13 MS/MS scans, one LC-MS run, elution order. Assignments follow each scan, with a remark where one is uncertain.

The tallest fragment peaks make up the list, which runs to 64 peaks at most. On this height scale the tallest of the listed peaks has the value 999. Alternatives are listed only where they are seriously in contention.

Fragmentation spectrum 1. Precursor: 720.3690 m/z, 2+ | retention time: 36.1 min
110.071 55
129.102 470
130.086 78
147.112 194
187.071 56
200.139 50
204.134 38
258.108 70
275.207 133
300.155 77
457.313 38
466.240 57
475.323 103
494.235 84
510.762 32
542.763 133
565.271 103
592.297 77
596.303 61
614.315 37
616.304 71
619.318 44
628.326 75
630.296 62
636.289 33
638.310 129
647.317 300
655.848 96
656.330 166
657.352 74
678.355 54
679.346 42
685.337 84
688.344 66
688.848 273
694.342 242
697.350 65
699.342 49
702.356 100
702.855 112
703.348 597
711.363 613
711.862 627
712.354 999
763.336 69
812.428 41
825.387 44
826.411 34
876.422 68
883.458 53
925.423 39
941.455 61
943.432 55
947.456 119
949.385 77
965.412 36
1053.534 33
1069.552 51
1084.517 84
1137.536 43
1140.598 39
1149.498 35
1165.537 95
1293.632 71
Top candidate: EGLAKDEAESLKK and a sodium ion in place of a proton (+21.982 Da), position not fixed by the fragments
Match probability: 0.90
Fragment matches: precursor-17^2+ 711.862 | precursor-18^2+ 711.363 | y1-18 129.102 | b12^2+ 647.317 | y1 147.112 | y2 275.207 | b12-18^2+ 638.310 | y4 475.323 | y12^2+ 655.848 | b11 1165.537 | y1-17 130.086 | b3 300.155 | b12 1293.632 | y8 941.455 | b2 187.071 | y9 1069.552 | a11 1137.536 | y10 1140.598 | y4-18 457.313 | b9 965.412 | b6 636.289

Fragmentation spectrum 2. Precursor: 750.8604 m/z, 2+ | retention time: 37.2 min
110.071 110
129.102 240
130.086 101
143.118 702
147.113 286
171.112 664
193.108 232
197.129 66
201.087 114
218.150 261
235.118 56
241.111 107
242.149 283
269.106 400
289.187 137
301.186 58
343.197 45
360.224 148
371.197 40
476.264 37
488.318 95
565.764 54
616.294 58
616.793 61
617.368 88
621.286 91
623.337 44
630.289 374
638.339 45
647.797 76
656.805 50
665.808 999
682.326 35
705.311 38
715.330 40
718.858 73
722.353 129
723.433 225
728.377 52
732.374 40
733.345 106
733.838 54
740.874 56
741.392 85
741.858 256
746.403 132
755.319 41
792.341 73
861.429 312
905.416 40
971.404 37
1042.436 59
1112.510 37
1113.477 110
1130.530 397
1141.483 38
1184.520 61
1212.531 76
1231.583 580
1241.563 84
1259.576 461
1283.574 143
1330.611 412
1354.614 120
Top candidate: GLAED[Dehydrated]ATDEEKAAAK
Match probability: 0.45
Not ruled out: GLAEDAT[Dehydrated]DEEKAAAK (prob. 0.45)
Positional isomers that this scan does not fully resolve.
Fragment matches (top candidate): y13^2+ 665.808 | a2 143.118 | b2 171.112 | y12 1259.576 | y13 1330.611 | y11 1130.530 | y12^2+ 630.289 | y8 861.429 | y1 147.113 | b3 242.149 | y2 218.150 | precursor-18^2+ 741.858 | y1-18 129.102 | y4 360.224 | b13 1283.574 | y3 289.187 | y7 746.403 | y14^2+ 722.353 | b14 1354.614 | AE internal 201.087 | y1-17 130.086 | y5 488.318 | y12-18^2+ 621.286 | y12-18 1241.563 | b12 1212.531 | y11^2+ 565.764 | y13-18^2+ 656.805 | y4-17 343.197 | b8 755.319 | y11-18 1112.510

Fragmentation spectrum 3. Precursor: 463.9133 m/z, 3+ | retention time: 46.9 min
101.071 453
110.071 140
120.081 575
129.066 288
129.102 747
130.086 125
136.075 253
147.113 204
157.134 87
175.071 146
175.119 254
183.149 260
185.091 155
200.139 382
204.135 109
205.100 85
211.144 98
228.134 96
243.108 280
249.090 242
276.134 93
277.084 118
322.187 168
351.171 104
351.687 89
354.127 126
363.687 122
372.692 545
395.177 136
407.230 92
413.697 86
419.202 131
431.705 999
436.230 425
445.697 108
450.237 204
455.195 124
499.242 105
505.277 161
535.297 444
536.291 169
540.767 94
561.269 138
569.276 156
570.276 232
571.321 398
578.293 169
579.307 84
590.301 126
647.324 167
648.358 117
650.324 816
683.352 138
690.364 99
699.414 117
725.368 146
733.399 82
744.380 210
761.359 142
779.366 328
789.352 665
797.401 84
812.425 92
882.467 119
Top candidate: PIVTVMGHVDHGK
Match probability: 0.25
Not ruled out: something unlisted (prob. 0.75)
Fragment matches: y8-18^2+ 431.705 | y1-18 129.102 | a2 183.149 | y1 147.113 | immonium H 110.071 | y11^2+ 590.301 | y1-17 130.086 | y2 204.135 | b2 211.144 | y10^2+ 540.767

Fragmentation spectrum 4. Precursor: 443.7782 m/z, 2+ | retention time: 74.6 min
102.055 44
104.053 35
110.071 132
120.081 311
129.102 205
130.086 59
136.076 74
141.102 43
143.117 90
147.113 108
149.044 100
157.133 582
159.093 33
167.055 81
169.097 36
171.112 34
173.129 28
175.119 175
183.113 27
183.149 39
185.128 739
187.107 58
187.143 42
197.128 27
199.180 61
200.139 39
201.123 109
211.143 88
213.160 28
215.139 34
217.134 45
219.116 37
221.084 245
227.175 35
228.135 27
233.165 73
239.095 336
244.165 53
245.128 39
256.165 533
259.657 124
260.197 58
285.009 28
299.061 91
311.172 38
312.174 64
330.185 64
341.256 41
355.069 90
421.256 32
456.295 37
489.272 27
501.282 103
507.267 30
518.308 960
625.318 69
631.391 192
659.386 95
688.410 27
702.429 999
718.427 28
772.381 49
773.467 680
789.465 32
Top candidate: IAALPFVR
Match probability: 0.50
Not ruled out: LAALPVFR (prob. 0.45)
Different peptides fit this precursor.
Fragment matches (top candidate): y6 702.429 | y4 518.308 | b2 185.128 | y7 773.467 | a2 157.133 | b3 256.165 | immonium F 120.081 | y5 631.391 | y1 175.119 | y4^2+ 259.657 | y4-17 501.282 | LP internal 211.143 | PF-28 internal 217.134 | LP-28 internal 183.149 | PF internal 245.128 | y3 421.256

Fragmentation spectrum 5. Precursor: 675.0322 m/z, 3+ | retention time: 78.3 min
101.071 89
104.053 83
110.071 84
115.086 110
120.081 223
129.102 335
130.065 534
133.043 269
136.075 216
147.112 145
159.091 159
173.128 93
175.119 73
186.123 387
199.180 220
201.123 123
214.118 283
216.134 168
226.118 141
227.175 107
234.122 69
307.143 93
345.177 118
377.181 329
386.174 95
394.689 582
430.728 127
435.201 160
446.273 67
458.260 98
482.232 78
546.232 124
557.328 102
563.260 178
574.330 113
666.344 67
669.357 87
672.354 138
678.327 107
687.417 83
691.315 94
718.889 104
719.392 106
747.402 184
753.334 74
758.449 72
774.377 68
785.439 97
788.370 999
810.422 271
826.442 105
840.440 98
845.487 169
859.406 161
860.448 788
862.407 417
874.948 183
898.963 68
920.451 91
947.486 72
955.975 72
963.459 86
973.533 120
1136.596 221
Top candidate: IIVASHNPDMVSAIQSIAR as its M+1 isotope
Match probability: 0.90
Fragment matches: a2 199.180 | y8 845.487 | y5 574.330 | b2 227.175 | immonium Q 101.071 | immonium H 110.071 | y6 687.417 | immonium M 104.053 | y1 175.119 | b9 947.486 | y7 758.449 | y4 446.273

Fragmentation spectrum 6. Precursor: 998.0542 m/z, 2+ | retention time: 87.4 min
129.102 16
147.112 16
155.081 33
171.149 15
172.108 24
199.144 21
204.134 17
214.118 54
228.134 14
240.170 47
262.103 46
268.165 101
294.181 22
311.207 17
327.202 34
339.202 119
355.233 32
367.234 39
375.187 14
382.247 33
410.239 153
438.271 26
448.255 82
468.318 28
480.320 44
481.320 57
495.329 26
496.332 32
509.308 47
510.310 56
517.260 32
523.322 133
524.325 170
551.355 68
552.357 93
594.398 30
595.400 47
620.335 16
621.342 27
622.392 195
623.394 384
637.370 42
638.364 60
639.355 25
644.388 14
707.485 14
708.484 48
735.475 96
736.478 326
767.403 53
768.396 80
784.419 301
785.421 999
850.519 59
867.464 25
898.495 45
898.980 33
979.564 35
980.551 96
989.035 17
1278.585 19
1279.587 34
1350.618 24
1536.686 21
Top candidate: unassigned

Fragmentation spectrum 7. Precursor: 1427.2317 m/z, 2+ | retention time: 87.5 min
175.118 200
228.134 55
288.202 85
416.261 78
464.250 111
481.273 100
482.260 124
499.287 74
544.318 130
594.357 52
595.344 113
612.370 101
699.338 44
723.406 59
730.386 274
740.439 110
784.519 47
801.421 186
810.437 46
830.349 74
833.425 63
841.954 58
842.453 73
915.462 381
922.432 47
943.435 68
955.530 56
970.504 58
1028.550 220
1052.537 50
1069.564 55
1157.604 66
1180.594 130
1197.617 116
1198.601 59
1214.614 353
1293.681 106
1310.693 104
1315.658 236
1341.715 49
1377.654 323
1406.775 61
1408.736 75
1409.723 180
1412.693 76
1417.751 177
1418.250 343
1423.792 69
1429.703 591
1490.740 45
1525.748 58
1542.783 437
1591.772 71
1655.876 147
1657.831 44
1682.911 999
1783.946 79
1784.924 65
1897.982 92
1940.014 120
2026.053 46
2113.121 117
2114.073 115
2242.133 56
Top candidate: QVASLLQSQNQIINTGEINAGEQQLR as its M+1 isotope
Match probability: 0.85
Not ruled out: something unlisted (prob. 0.15)
Fragment matches: y13 1429.703 | y14 1542.783 | y8 915.462 | y11 1214.614 | precursor-17^2+ 1418.250 | y6 730.386 | y12 1315.658 | y9 1028.550 | y1 175.118 | y7 801.421 | precursor-18^2+ 1417.751 | y15 1655.876 | y4 544.318 | b11-17 1180.594 | b5-17 482.260 | b11 1197.617 | b6-17 595.344 | b7 740.439 | b12-17 1293.681 | b12 1310.693 | b6 612.370 | b5-18 481.273 | y17 1897.982 | y2 288.202 | y16 1783.946 | y3 416.261 | y13-17 1412.693 | b5 499.287 | b13 1423.792 | y10 1157.604 | b13-17 1406.775 | b7-17 723.406 | y14-17 1525.748 | b9 955.530 | b2 228.134 | b10 1069.564 | b6-18 594.357 | b10-17 1052.537 | b8-17 810.437 | y18 2026.053

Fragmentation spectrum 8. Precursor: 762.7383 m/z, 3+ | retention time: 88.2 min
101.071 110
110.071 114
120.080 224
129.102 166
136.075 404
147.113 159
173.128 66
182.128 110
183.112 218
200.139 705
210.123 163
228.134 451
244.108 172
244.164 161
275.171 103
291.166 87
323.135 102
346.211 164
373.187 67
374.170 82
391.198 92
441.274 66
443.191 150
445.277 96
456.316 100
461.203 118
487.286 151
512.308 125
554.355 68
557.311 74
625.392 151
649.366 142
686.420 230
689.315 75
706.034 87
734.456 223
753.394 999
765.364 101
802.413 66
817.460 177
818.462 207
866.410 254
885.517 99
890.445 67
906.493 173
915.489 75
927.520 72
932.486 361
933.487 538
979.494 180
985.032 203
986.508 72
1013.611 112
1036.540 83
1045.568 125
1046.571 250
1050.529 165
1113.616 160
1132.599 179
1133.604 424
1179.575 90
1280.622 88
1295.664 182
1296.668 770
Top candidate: LGM[Oxidation]N[Deamidated]GQQIALVLDKQTDSLPK
Match probability: 0.45
Not ruled out: something unlisted (prob. 0.55)
Fragment matches: y18^2+ 985.032 | y1-18 129.102 | y2 244.164 | y1 147.113 | immonium Q 101.071 | y19^3+ 706.034 | y17^2+ 927.520

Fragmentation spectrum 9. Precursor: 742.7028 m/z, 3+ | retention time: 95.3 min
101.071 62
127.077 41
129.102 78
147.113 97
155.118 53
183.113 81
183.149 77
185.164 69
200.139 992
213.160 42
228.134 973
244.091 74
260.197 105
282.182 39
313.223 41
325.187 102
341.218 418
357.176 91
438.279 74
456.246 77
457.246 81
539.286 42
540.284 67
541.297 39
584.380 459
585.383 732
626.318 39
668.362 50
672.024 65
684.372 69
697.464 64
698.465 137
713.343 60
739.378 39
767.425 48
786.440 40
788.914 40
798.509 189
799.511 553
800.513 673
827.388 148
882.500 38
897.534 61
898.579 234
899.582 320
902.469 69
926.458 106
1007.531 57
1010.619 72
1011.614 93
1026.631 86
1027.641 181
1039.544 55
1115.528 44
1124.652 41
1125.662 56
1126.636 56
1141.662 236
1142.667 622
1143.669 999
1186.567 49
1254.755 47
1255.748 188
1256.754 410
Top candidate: LSDSQLGDLGEALVNSTYSQK as its M+1 isotope
Match probability: 0.75
Not ruled out: something unlisted (prob. 0.25)
Fragment matches: y7 827.388 | y8 926.458 | y1 147.113 | y6^2+ 357.176 | b2-18 183.113 | y1-18 129.102 | immonium Q 101.071 | y6 713.343 | y9 1039.544 | b12 1186.567 | b11 1115.528 | y5 626.318

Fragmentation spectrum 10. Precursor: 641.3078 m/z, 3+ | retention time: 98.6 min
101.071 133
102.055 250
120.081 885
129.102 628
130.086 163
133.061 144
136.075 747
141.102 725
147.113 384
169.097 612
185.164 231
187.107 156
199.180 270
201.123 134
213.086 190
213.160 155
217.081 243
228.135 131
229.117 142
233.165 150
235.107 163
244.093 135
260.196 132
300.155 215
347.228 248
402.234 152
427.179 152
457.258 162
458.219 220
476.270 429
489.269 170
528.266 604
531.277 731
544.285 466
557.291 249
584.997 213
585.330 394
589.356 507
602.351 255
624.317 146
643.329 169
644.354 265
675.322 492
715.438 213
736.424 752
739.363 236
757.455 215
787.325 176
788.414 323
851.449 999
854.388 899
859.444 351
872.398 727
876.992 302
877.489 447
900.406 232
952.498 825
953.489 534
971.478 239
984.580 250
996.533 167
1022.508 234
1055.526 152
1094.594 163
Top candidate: N[Deamidated]QTADQQLYALMSNAPR
Match probability: 0.75
Not ruled out: NQ[Deamidated]TADQQLYALMSNAPR (prob. 0.20)
Positional isomers that this scan does not fully resolve.
Fragment matches (top candidate): immonium Y 136.075 | y6 675.322 | y5 544.285 | y8 859.444 | y7 788.414 | y9 1022.508 | b8 900.406 | b7 787.325 | y4 457.258 | b2 244.093 | immonium Q 101.071

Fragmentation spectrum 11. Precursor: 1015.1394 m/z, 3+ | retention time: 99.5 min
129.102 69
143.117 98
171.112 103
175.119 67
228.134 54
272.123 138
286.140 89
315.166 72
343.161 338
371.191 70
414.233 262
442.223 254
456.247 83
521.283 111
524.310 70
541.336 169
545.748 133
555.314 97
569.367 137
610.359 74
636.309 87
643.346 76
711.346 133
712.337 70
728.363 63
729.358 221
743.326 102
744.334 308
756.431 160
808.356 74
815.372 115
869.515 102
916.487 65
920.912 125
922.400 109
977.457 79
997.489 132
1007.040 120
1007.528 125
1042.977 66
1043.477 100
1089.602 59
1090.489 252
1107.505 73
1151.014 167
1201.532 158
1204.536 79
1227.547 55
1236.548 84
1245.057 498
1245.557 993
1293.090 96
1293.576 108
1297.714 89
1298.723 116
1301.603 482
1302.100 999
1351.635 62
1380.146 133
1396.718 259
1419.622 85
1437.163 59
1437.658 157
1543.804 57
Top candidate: unidentified

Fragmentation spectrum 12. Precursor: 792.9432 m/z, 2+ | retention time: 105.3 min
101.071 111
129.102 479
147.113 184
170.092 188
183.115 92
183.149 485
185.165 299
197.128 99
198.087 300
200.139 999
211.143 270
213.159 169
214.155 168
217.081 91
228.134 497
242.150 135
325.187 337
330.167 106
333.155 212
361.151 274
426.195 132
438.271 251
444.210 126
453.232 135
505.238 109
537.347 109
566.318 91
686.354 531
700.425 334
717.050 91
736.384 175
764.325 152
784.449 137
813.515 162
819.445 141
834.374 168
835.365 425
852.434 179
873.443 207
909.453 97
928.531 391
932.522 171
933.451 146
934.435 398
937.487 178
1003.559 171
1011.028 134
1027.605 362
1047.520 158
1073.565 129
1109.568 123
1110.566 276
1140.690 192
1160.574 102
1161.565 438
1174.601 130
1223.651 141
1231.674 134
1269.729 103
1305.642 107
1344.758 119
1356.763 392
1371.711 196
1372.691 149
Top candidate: NISELVDLPITELK as its M+1 isotope
Match probability: 0.99
Fragment matches: a2 200.139 | b2 228.134 | y1-18 129.102 | y12 1356.763 | y8 928.531 | y9 1027.605 | y6 700.425 | y10 1140.690 | y1 147.113 | y7 813.515 | b4-18 426.195 | b4 444.210 | ISE internal 330.167 | y11 1269.729

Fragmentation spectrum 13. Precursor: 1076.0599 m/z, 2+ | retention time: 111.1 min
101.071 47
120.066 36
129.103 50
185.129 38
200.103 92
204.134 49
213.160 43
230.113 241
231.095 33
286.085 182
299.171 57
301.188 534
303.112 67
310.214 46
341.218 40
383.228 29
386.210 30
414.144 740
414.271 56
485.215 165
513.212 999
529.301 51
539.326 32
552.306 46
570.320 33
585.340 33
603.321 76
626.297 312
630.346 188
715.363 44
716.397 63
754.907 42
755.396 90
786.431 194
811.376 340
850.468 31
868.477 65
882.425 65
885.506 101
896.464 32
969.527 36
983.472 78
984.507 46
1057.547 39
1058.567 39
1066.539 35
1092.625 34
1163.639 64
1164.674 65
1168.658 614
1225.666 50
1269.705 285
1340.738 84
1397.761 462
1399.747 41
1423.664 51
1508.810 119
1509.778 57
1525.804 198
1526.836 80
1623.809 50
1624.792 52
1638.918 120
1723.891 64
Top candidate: C[Pyro-carbamidomethyl]AAQVLQGATPSVVGVTDLPGK
Match probability: 0.70
Not ruled out: something unlisted (prob. 0.30)
Fragment matches: b5 513.212 | b4 414.144 | y12 1168.658 | y3 301.188 | y15 1397.761 | b8 811.376 | b6 626.297 | y13 1269.705 | GAT internal 230.113 | y16 1525.804 | y8 786.431 | y6 630.346 | b3 286.085 | a5 485.215 | y17 1638.918 | y16-17 1508.810 | y9 885.506 | AQ internal 200.103 | y14 1340.738 | b10 983.472 | b9 882.425 | y9-17 868.477 | AQV internal 299.171 | y4 414.271 | y5 529.301 | y1-18 129.103 | y2 204.134 | immonium Q 101.071 | VL internal 213.160 | y16-17^2+ 754.907 | QVL internal 341.218 | PSVV internal 383.228

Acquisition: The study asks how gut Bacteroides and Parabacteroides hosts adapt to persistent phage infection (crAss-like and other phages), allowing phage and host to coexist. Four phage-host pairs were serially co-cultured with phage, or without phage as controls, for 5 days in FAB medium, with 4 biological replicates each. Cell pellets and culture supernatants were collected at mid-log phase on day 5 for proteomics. Digestion enzyme: trypsin. Measured on Orbitrap Exploris 480 (HCD).